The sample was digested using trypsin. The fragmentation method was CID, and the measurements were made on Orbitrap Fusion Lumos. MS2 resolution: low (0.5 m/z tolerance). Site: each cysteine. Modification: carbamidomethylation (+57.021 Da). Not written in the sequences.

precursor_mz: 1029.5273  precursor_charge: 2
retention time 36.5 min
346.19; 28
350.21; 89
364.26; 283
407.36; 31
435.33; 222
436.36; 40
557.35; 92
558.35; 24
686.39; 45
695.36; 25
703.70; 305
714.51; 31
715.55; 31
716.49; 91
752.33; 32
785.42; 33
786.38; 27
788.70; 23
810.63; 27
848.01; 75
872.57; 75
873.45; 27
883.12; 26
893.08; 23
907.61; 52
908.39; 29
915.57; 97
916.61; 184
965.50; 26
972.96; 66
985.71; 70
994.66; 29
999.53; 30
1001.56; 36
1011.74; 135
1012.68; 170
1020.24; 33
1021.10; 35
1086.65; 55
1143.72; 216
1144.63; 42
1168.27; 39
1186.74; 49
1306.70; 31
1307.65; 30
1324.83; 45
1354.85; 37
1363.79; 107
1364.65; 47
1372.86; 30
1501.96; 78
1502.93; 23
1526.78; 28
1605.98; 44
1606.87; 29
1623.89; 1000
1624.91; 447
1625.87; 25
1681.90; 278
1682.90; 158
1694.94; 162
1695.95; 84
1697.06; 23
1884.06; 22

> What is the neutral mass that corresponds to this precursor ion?
2057.040 Da [(m/z − 1.00728) × 2].

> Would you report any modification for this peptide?
None.

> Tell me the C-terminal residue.
Arginine, symbol R.

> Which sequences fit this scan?
ILHAPYGYGTLSVESGTHR
Certainty: 99%

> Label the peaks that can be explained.
- 364.26: b3
- 407.36: a4
- 435.33: b4
- 436.36: b4 M+1
- 557.35: y5
- 558.35: y5 M+1
- 686.39: y6
- 695.36: b6
- 785.42: y7
- 848.01: y16²⁺
- 872.57: y8
- 873.45: y8 M+1
- 915.57: b8
- 916.61: y17²⁺
- 985.71: y9
- 1086.65: y10
- 1143.72: y11
- 1144.63: y11 M+1
- 1186.74: b11
- 1306.70: y12
- 1307.65: y12 M+1
- 1354.85: b13-H2O
- 1363.79: y13
- 1364.65: y13 M+1
- 1372.86: b13
- 1501.96: b14
- 1502.93: b14 M+1
- 1526.78: y14
- 1605.98: y15-H2O
- 1623.89: y15
- 1624.91: y15 M+1
- 1694.94: y16
- 1695.95: y16 M+1
- 1884.06: b18

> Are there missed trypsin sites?
None were missed.

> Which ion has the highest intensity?
m/z 1623.89 = y15; the last 15 residues (PYGYGTLSVESGTHR), charge 1+.

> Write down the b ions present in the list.
b3, b4, b6, b8, b11, b13, b14 and b18.